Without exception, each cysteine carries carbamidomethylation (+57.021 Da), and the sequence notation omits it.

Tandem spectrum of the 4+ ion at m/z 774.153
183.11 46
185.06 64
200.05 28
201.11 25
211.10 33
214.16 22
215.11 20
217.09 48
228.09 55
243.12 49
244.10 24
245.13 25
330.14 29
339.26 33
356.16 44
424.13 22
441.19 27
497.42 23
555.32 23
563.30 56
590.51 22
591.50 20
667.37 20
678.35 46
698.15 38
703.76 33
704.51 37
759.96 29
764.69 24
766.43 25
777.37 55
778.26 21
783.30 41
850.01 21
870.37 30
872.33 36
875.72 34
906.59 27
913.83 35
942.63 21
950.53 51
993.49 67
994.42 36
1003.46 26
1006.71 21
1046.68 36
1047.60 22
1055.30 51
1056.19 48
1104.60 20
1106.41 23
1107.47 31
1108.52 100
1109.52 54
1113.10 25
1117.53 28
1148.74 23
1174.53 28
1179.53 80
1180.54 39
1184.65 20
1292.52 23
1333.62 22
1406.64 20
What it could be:
* INQLSELADPLK[Label:13C(6)15N(2)]DELNLADSEVDNQK[Label:13C(6)15N(2)]R[Label:13C(6)15N(4)] | near certain
PTMs: a heavy SILAC label on K12, a heavy SILAC label on K26 and a heavy SILAC label on R27
Formula: C111[13C]18H215N29[15N]8O49
Cleavages seen: 16 of 26
Source protein: Structural maintenance of chromosomes protein 6 (SMC6, Q96SB8)
Taxon: Homo sapiens
Observed mass: 3092.583 Da
Order not fixed by the main ion series: I1-N2, S5-L7, P10-L11, K12-L15, S20-E21, N24-K26
Fragment ions:
185.06 y1+
200.05 a2+
211.10 b2-NH3+
228.09 b2+
356.16 b3+
497.42 y8++
563.30 y4+
590.51 y10++
667.37 b6-H2O+
678.35 y5+
777.37 y6+
778.26 y6+ isotope
875.72 y23+++
913.83 y24+++
950.53 y16++
993.49 y8+
994.42 y8+ isotope
1055.30 y18++
1108.52 y9+
1109.52 y9+ isotope
1113.10 y19++
1148.74 y20++
1179.53 y10+
1180.54 y10+ isotope
1292.52 y11+
1406.64 y12+

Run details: The specimen is from Homo sapiens. For these measurements the instrument was Orbitrap Fusion. Fragment masses are of low resolution, good to about 0.5 m/z.